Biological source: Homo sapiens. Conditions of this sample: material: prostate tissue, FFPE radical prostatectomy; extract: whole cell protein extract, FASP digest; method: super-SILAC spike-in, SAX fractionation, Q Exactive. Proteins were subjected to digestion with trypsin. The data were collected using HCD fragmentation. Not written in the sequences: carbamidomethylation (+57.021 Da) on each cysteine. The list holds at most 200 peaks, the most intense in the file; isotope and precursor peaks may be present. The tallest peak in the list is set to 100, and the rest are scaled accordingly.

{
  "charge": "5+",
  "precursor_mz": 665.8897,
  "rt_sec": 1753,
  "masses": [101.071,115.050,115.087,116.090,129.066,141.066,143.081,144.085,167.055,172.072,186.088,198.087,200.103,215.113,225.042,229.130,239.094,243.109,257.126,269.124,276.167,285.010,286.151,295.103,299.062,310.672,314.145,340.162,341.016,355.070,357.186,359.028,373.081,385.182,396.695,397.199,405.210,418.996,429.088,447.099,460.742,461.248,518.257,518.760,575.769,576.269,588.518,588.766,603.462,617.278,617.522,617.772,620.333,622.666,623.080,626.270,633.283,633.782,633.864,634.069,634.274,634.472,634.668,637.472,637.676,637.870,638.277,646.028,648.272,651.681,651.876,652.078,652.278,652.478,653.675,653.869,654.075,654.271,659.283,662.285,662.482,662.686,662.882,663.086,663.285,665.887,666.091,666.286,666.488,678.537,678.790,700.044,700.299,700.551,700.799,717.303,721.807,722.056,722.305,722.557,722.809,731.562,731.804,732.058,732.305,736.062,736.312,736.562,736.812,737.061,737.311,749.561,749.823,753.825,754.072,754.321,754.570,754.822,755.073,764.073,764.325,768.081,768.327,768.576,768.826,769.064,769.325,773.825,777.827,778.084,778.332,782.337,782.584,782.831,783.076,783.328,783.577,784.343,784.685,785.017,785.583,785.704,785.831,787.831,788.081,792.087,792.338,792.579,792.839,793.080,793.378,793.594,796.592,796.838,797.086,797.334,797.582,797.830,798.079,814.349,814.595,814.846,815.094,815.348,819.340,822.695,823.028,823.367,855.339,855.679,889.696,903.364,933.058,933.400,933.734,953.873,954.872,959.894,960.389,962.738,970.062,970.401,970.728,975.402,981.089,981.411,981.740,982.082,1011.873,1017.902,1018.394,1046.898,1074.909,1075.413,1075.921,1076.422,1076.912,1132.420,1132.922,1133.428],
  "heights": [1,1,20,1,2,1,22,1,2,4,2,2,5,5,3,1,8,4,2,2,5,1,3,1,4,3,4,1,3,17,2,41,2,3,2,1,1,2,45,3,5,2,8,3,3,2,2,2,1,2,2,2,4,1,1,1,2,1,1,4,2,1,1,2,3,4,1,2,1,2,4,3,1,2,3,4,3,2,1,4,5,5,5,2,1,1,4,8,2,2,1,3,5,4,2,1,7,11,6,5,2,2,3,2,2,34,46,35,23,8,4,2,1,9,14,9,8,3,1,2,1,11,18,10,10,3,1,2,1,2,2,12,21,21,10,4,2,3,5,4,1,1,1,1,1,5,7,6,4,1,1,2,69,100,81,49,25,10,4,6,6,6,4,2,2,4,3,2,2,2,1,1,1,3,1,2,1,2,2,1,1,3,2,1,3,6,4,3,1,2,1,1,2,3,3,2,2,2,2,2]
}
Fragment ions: Q immonium at 101.071, a2 at 115.087, a2+i at 116.090, b2 at 143.081, b2+i at 144.085, b3 at 200.103, a4 at 229.130, b4 at 257.126, y2 at 276.167, a5 at 286.151, y5^2 at 310.672, b5 at 314.145, a6 at 357.186, b6 at 385.182, y7^2 at 396.695, y7^2+i at 397.199, y3 at 405.210, y8^2 at 460.742, y8^2+i at 461.248, y9^2 at 518.257, y9^2+i at 518.760, y10^2 at 575.769, y10^2+i at 576.269, y5 at 620.333, y11^2 at 633.283, y11^2+i at 633.782, y30^5 at 637.472, y30^5+i at 637.676, y31^5 at 651.681, y31^5+i at 651.876, y31^5+2i at 652.078, y31^5+3i at 652.278, precursor-H2O^5 at 662.285, precursor-NH3^5 at 662.482, precursor-NH3^5+i at 662.686, precursor-NH3^5+2i at 662.882, precursor-NH3^5+3i at 663.086, precursor^5 at 665.887, precursor^5+i at 666.091, precursor^5+2i at 666.286, precursor^5+3i at 666.488, b16-H2O^2 at 700.299, b16-H2O^2+i at 700.799, y14^2 at 819.340, y21^3 at 822.695, y21^3+i at 823.028, y21^3+2i at 823.367, y24^3 at 933.058, y24^3+i at 933.400, y24^3+2i at 933.734
Peptide matches:
- AAGGGAGSSEDDAQSRRDEQDDDDKGDSKETR - 90%
Formula: C125H201N45O62 | Error: +4.9 ppm | Explained intensity: 15% | Bond coverage: 17 of 31 | Protein: Golgi phosphoprotein 3 (GOLPH3, Q9H4A6) | Precursor neutral mass: 3324.412 Da